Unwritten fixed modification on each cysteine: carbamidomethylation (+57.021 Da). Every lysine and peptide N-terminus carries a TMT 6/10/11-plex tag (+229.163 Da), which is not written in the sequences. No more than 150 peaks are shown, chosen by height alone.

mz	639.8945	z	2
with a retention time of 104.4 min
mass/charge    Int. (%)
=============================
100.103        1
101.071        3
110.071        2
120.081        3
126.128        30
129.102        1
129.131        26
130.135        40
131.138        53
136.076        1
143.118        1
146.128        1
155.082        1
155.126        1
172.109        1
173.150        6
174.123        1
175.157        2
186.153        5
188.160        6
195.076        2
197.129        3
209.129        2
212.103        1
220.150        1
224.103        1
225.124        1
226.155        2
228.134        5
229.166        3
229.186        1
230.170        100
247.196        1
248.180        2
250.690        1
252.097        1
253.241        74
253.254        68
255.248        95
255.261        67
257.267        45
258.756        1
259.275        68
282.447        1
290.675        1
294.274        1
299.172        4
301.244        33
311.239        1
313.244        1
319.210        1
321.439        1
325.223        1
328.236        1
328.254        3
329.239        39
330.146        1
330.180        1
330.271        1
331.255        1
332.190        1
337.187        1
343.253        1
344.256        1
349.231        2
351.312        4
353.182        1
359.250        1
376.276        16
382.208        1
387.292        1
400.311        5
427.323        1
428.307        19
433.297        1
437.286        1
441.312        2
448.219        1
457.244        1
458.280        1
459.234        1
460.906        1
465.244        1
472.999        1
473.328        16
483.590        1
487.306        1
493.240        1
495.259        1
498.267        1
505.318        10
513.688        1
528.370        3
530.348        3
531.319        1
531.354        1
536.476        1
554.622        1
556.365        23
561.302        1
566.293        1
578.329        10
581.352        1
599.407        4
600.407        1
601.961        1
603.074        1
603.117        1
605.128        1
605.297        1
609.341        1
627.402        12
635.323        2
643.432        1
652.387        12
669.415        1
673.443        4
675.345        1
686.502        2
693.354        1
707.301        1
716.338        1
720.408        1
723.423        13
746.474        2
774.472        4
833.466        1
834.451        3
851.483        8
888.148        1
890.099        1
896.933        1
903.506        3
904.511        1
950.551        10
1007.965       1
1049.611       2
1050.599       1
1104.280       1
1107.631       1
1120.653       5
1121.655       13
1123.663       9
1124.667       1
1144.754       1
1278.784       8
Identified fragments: 101.071 = imm. Q, 120.081 = imm. F, 126.128 = reporter ion, 129.131 = reporter ion, 130.135 = reporter ion, 131.138 = reporter ion, 230.170 = tag ion, 299.172 = int VQA, 301.244 = a1, 329.239 = b1, 359.250 = y1-NH3, 376.276 = y1, 400.311 = a2, 428.307 = b2, 487.306 = y2-H2O, 505.318 = y2, 528.370 = a3, 556.365 = b3, 599.407 = a4, 600.407 = a4 isotope, 627.402 = b4, 652.387 = y3, 723.423 = y4, 746.474 = a5, 774.472 = b5, 833.466 = y5-H2O, 834.451 = y5-NH3, 851.483 = y5, 903.506 = b6, 904.511 = b6 isotope, 950.551 = y6, 1278.784 = precursor
Best match: VVQAFEK (prob. 0.99)
Modified residues: only the fixed ones
Monoisotopic mass: 1277.7749 Da
Error: -0.4 ppm
Matched intensity: 45%
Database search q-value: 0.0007
Source protein: Small subunit ribosomal protein S28 (MGAL_10B019292, A0A8B6DEV2)
Protein's organism: Mytilus galloprovincialis
Precursor neutral mass: 1277.774 Da
Stretches of unproven order: none

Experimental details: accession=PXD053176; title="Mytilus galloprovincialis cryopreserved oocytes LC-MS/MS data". The sample was obtained from Mytilus galloprovincialis. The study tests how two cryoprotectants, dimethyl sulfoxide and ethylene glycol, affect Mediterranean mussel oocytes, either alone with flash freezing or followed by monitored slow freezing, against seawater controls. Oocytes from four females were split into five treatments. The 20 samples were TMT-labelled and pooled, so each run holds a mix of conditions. Sample conditions: material: oocytes; multiplexed conditions: seawater control, DMSO 1.5 M, ethylene glycol 1.5 M, each cryoprotectant with flash freezing or monitored slow freezing; fraction: 5. The protease used was trypsin. Which instrument? LTQ Orbitrap Elite.